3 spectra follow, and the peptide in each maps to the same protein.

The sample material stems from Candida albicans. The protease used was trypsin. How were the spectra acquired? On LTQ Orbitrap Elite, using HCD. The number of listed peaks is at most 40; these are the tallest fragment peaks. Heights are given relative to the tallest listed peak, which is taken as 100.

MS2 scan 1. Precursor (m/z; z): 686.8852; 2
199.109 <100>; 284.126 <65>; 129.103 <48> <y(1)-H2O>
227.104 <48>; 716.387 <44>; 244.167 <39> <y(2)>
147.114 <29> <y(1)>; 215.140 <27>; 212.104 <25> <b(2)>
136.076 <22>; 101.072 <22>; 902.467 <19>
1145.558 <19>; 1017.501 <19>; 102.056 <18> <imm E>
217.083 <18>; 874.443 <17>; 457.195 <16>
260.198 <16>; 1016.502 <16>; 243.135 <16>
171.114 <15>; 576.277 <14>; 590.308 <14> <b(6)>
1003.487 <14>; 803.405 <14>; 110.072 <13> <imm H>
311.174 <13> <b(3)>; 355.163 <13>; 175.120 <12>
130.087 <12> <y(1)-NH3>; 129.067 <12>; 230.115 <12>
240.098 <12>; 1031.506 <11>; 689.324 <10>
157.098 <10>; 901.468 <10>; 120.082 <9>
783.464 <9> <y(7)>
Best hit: PNVAHAPLSELPK, 99%

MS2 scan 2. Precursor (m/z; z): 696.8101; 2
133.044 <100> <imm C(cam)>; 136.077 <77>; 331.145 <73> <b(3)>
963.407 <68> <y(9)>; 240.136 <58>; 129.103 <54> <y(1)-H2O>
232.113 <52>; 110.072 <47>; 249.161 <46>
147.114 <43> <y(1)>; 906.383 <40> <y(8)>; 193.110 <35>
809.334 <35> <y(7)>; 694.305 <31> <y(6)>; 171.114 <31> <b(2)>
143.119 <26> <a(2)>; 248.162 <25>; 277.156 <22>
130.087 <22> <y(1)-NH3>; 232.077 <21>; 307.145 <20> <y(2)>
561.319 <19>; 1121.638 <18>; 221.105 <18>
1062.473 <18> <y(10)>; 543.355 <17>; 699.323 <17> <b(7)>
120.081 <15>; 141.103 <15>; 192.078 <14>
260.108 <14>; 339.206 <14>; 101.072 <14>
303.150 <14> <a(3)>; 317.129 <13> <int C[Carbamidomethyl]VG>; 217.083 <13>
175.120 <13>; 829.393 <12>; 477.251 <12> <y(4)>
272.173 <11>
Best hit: VAC[Carbamidomethyl]VGPN[Deamidated]GC[Carbamidomethyl]GLC[Carbamidomethyl]K, 99%

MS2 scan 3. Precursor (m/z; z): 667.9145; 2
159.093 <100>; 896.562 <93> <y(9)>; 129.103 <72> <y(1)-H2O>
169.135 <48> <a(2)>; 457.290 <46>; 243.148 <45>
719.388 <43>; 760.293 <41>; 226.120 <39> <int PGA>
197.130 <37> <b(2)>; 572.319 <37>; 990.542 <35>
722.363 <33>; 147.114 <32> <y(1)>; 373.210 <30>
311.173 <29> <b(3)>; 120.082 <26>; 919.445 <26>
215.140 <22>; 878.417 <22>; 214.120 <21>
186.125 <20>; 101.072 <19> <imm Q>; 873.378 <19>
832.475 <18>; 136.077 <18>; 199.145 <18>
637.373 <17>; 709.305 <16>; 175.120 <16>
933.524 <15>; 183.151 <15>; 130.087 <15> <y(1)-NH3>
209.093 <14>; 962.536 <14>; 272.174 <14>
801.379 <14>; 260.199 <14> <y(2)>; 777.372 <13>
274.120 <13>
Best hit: PVNKPGAGQLLLK, 99%

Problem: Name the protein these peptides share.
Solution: Adh5p (ADH5, A0A1D8PS45).

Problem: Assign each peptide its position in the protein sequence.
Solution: PVNKPGAGQLLLK (25-37), VACVGPNGCGLCK (87-99), PNVAHAPLSELPK (306-318).

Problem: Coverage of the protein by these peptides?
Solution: That is 39 of 336 residues, so 12%.